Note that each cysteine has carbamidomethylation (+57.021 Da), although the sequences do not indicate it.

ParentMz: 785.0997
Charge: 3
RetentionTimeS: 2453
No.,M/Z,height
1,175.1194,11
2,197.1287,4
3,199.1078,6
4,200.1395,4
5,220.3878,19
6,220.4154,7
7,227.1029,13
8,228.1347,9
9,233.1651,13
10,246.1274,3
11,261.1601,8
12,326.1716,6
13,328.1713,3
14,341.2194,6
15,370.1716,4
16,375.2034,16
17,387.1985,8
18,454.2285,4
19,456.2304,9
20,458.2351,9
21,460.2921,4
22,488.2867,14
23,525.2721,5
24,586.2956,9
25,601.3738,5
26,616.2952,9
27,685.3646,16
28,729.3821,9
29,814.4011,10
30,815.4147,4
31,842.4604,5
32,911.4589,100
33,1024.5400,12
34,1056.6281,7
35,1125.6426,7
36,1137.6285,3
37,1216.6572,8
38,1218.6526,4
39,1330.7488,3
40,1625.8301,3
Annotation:
175.1194,y1
197.1287,internal-PV
199.1078,internal-PE-CO
200.1395,internal-LN-CO
227.1029,internal-PE
228.1347,internal-LN
233.1651,a2
261.1601,b2
326.1716,internal-PEV
328.1713,internal-PVM
341.2194,internal-LNL
370.1716,y3-NH3
375.2034,b3
387.1985,y3
454.2285,internal-PEVQ
456.2304,y8^2+
458.2351,y4
460.2921,a4
488.2867,b4
586.2956,y5
601.3738,b5
685.3646,y6
814.4011,y7
911.4589,y8
1024.5400,y9
1056.6281,b9
1137.6285,y10
1216.6572,b10
Rank 1: FLNLIKPVMCILPEVQAPDR (0.99)
Bonds covered: 14 of 19
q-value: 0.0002
Precursor neutral mass: 2352.277 Da
Order not shown by the fragments: F1-L2, K6-M9, P18-D19

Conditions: This sample is of Toxoplasma gondii RH origin. Recorded for this sample: strain: RH TIR1; material: tachyzoites grown in human foreskin fibroblasts; genotype: VMP1 auxin-inducible degron, HA-tagged; treatment: no auxin (IAA); time: 48 h post-infection; extract: anti-HA immunoprecipitate. The protease here was trypsin. Fragment spectra were generated by HCD and measured on Q Exactive HF.